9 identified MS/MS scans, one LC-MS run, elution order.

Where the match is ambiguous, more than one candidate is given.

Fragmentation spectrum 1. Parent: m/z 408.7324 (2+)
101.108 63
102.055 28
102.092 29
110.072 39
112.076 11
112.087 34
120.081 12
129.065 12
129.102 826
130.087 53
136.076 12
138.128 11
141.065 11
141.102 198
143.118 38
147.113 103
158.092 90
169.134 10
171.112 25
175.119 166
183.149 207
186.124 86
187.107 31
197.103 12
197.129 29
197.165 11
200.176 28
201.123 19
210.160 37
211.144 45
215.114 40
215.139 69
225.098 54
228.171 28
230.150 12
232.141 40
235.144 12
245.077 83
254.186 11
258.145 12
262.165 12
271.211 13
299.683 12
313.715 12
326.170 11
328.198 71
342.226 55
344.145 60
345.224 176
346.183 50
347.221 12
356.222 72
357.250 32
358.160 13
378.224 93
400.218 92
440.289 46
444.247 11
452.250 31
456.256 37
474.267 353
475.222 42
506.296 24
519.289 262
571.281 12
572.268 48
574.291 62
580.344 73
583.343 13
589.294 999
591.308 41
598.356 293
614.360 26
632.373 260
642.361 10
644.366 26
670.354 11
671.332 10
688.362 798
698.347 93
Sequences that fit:
  KVDELGR	99%
Peaks accounted for: 101.108 = a1; 102.055 = Imm-E; 112.087 = Imm-R-NH3; 143.118 = int. LG-CO; 158.092 = y1-NH3; 171.112 = int. LG; 175.119 = y1; 200.176 = a2; 210.160 = b2-H2O; 211.144 = b2-NH3; 215.114 = y2-NH3; 228.171 = b2; 232.141 = y2; 245.077 = int. DE; 326.170 = b3-NH3; 328.198 = y3-NH3; 344.145 = int. VDE; 345.224 = y3; 358.160 = int. DEL; 400.218 = precursor-NH3(2+); 456.256 = y4-H2O; 474.267 = y4; 571.281 = y5-H2O; 572.268 = y5-NH3; 589.294 = y5; 670.354 = y6-H2O; 671.332 = y6-NH3; 688.362 = y6

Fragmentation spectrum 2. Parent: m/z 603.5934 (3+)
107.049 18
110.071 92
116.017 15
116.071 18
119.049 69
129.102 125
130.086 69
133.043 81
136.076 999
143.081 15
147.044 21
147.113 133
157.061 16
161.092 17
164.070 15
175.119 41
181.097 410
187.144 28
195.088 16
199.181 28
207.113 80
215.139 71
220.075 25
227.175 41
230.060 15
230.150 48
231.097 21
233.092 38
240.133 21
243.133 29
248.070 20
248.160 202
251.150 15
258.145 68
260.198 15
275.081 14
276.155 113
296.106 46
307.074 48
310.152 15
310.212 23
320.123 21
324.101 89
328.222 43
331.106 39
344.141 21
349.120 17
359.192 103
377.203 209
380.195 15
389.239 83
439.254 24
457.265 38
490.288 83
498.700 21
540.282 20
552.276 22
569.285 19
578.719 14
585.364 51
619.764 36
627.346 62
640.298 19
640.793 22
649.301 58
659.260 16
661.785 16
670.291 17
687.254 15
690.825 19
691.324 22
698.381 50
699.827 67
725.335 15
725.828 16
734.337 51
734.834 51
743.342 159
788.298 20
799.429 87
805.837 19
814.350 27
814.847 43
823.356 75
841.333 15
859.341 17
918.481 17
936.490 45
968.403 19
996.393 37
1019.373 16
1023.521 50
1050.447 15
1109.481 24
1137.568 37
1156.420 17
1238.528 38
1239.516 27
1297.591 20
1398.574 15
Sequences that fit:
  YC(+57.02)STC(+57.02)NSHTAHLETK	99%
Peaks accounted for: 110.071 = Imm-H; 116.071 = y2-NH3(2+); 129.102 = y1-H2O; 130.086 = y1-NH3; 133.043 = Imm-C(cam); 136.076 = Imm-Y; 147.113 = y1; 215.139 = int. LE-CO; 220.075 = int. C(+57.02)S-CO; 230.060 = int. C(+57.02)S-H2O; 230.150 = y2-H2O; 231.097 = int. ET; 243.133 = int. LE; 248.070 = int. C(+57.02)S; 248.160 = y2; 251.150 = int. HL; 275.081 = int. C(+57.02)N; 296.106 = a2; 310.152 = int. HTA; 324.101 = b2; 331.106 = int. C(+57.02)ST-H2O; 349.120 = int. C(+57.02)ST; 359.192 = y3-H2O; 377.203 = y3; 380.195 = int. HLE; 490.288 = y4; 569.285 = y10(2+); 627.346 = y5; 640.298 = y11-H2O(2+); 640.793 = y11-NH3(2+); 649.301 = y11(2+); 690.825 = y12-H2O(2+); 691.324 = y12-H2O(2+) iso1; 698.381 = y6; 699.827 = y12(2+); 734.337 = y13-H2O(2+); 734.834 = y13-NH3(2+); 743.342 = y13(2+); 799.429 = y7; 814.350 = y14-H2O(2+); 814.847 = y14-NH3(2+); 823.356 = y14(2+); 918.481 = y8-H2O; 936.490 = y8; 1023.521 = y9; 1137.568 = y10; 1297.591 = y11

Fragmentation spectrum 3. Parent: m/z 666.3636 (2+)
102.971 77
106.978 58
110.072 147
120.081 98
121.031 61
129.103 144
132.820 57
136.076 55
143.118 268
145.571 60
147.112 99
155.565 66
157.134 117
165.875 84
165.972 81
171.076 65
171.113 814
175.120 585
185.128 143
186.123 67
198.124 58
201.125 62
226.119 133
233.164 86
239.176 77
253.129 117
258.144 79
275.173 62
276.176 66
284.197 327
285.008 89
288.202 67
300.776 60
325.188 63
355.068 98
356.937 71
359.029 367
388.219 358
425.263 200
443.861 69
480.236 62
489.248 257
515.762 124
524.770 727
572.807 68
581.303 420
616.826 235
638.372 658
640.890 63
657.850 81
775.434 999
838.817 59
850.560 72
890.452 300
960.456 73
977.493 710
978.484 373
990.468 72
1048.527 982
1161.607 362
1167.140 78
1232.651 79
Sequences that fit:
  VAIASDHGGVHIR	99%
Peaks accounted for: 110.072 = Imm-H; 143.118 = a2; 157.134 = int. AI-CO; 171.113 = b2; 175.120 = y1; 185.128 = int. AI; 284.197 = b3; 288.202 = y2; 388.219 = y7(2+); 425.263 = y3; 480.236 = y9-H2O(2+); 489.248 = y9(2+); 515.762 = y10-H2O(2+); 524.770 = y10(2+); 581.303 = y11(2+); 616.826 = y12(2+); 638.372 = y6; 657.850 = precursor-NH3(2+); 775.434 = y7; 890.452 = y8; 960.456 = y9-NH3; 977.493 = y9; 1048.527 = y10; 1161.607 = y11; 1232.651 = y12

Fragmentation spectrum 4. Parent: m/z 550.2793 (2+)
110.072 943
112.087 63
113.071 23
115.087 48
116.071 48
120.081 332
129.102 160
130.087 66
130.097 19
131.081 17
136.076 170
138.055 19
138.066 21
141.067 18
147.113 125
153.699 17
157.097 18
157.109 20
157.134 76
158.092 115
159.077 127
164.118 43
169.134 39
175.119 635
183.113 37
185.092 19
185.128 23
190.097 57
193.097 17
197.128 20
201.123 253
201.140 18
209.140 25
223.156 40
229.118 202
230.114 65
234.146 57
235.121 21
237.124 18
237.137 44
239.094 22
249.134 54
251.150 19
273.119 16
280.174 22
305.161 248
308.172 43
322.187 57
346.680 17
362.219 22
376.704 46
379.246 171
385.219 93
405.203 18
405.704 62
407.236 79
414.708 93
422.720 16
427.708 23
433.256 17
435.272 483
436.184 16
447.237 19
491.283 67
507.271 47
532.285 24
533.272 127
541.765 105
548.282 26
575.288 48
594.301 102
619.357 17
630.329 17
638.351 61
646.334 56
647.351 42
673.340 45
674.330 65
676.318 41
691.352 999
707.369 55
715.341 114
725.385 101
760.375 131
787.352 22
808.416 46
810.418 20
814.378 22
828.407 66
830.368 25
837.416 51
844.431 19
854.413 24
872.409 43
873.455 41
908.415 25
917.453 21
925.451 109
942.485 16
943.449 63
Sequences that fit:
  RLDYVYDR	99%
Peaks accounted for: 112.087 = Imm-R-NH3; 136.076 = Imm-Y; 157.109 = y1-H2O; 158.092 = y1-NH3; 175.119 = y1; 273.119 = y2-NH3; 385.219 = b3; 436.184 = y3-NH3; 541.765 = precursor-NH3(2+); 548.282 = b4; 619.357 = a5; 630.329 = b5-NH3; 647.351 = b5; 715.341 = y5; 810.418 = b6; 830.368 = y6; 908.415 = b7-NH3; 943.449 = y7

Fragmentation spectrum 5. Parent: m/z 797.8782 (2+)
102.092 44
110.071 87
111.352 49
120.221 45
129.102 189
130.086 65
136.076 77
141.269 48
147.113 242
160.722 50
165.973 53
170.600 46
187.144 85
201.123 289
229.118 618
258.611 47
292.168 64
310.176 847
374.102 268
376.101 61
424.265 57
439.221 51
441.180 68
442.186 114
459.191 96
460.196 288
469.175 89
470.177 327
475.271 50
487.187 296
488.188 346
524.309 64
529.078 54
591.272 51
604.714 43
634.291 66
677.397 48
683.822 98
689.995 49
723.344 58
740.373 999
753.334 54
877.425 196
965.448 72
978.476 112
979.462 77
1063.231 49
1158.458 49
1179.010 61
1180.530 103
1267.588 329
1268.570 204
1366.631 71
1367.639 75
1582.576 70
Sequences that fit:
  VEVSSDTHPFYTGR	90%
Peaks accounted for: 110.071 = Imm-H; 136.076 = Imm-Y; 201.123 = a2; 229.118 = b2; 310.176 = b3-H2O; 439.221 = y7(2+); 634.291 = y11(2+); 683.822 = y12(2+); 723.344 = y6-NH3; 740.373 = y6; 877.425 = y7; 978.476 = y8; 1180.530 = y10; 1267.588 = y11; 1366.631 = y12; 1367.639 = y12 iso1

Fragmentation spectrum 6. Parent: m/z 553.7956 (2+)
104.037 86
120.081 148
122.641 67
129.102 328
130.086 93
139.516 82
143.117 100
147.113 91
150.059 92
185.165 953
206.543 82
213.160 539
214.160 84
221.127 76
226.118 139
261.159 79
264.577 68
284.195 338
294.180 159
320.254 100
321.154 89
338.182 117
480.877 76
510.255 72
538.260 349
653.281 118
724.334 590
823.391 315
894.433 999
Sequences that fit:
  VLAVADAEYR	99%
Peaks accounted for: 185.165 = a2; 213.160 = b2; 284.195 = b3; 321.154 = y2-NH3; 338.182 = y2; 538.260 = y4; 653.281 = y5; 724.334 = y6; 823.391 = y7; 894.433 = y8

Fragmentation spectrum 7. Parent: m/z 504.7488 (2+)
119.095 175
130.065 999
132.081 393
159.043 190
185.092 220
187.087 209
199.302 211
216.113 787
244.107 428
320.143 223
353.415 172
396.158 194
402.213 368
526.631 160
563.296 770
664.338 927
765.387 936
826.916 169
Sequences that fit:
  GWTTGSPFR	90%
Peaks accounted for: 185.092 = int. SP; 216.113 = a2; 244.107 = b2; 402.213 = y3-NH3; 563.296 = y5; 664.338 = y6; 765.387 = y7

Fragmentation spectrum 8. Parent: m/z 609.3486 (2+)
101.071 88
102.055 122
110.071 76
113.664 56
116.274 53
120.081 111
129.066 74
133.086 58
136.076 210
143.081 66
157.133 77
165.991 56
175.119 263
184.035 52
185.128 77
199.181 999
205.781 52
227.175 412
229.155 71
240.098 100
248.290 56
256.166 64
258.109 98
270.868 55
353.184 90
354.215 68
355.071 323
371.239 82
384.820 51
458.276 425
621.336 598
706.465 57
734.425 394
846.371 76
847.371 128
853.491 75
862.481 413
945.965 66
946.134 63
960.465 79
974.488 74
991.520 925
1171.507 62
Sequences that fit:
  LIEQLYSPVR	99%
Peaks accounted for: 101.071 = Imm-Q; 102.055 = Imm-E; 136.076 = Imm-Y; 175.119 = y1; 199.181 = a2; 227.175 = b2; 240.098 = int. EQ-H2O; 258.109 = int. EQ; 354.215 = y3-NH3; 371.239 = y3; 458.276 = y4; 621.336 = y5; 734.425 = y6; 862.481 = y7; 974.488 = y8-NH3; 991.520 = y8

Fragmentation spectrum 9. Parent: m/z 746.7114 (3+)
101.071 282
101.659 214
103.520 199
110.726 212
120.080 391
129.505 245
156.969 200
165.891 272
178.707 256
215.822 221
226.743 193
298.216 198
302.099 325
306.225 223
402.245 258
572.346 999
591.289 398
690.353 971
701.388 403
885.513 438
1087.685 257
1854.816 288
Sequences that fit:
  HEGPAVVFDSQDAALEGIINR	90%
Peaks accounted for: 101.071 = Imm-Q; 120.080 = Imm-F; 402.245 = y3; 572.346 = y5; 591.289 = b6; 690.353 = b7; 701.388 = y6; 885.513 = y8

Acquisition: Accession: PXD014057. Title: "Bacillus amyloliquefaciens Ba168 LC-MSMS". Biological source: Bacillus amyloliquefaciens. Experimental condition: strain: Ba168 (CGMCC 6462); material: culture supernatant proteins; medium: inorganic nitrogen medium (glucose, ammonium sulfate); time: 72 h; extract: ammonium sulfate precipitate, tryptic digest. Proteolytic enzyme: trypsin. Measurements were performed with Q Exactive as the instrument.